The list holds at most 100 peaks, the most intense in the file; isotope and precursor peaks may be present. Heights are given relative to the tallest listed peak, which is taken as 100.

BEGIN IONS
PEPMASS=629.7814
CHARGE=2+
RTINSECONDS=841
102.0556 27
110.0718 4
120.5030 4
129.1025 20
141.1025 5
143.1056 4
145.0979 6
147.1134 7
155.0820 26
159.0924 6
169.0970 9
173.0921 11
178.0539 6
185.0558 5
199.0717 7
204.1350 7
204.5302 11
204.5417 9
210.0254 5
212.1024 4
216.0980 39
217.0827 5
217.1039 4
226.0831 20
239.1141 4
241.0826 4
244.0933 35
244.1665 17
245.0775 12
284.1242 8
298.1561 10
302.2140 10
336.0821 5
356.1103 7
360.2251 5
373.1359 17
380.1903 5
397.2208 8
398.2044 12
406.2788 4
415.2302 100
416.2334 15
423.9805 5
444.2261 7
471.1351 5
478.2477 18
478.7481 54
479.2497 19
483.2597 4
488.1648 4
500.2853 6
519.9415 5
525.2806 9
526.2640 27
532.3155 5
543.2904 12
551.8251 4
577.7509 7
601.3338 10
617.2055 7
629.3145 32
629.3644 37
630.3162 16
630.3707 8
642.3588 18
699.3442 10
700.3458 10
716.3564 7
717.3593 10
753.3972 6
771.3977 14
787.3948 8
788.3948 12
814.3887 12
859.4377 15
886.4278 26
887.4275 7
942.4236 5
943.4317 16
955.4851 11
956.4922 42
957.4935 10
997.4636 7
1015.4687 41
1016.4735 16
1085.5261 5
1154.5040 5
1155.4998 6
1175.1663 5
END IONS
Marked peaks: 147.1134 -> y1, 204.1350 -> y2, 415.2302 -> y4, 543.2904 -> y5, 642.3588 -> y6, 771.3977 -> y7, 886.4278 -> y8, 1015.4687 -> y9, 244.0933 -> b2, 373.1359 -> b3, 488.1648 -> b4, 617.2055 -> b5, 129.1025 -> y1-H2O, 397.2208 -> y4-H2O, 398.2044 -> y4-NH3, 526.2640 -> y5-NH3, 753.3972 -> y7-H2O, 997.4636 -> y9-H2O, 226.0831 -> b2-H2O, 356.1103 -> b3-NH3, 471.1351 -> b4-NH3, 216.0980 -> a2, 212.1024 -> int PN, 217.0827 -> int ED-CO, 245.0775 -> int ED, 102.0556 -> Imm-E, 217.1039 -> a2 iso1, 416.2334 -> y4 iso1, 887.4275 -> y8 iso1, 1016.4735 -> y9 iso1
First choice: NEEDEVQPNGK
Posterior probability: 99%
Alternative assignments: none close
Modified residues: none | Calculated monoisotopic mass: 1257.5473 Da | Mass error: +0.7 ppm | Cleavages seen: 8 of 10 | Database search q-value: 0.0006 | Protein: Fatty acid CoA ligase Acsl3 (ACSL3, O95573) | Protein positions: 112-122 | Organism: Homo sapiens | Precursor neutral mass: 1257.548 Da | Termini: one end was not made by the enzyme | Stretches of unproven order: N1-E2, P8-N9

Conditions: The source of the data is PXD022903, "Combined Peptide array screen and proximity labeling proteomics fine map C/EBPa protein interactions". The sample derives from Homo sapiens. Experimental condition: strain: NB4; material: cells; extract: neutravidin pulldown of biotinylated proteins; method: BioID, label-free DDA, Q Exactive HF-X. Digest: trypsin. The fragmentation method was HCD.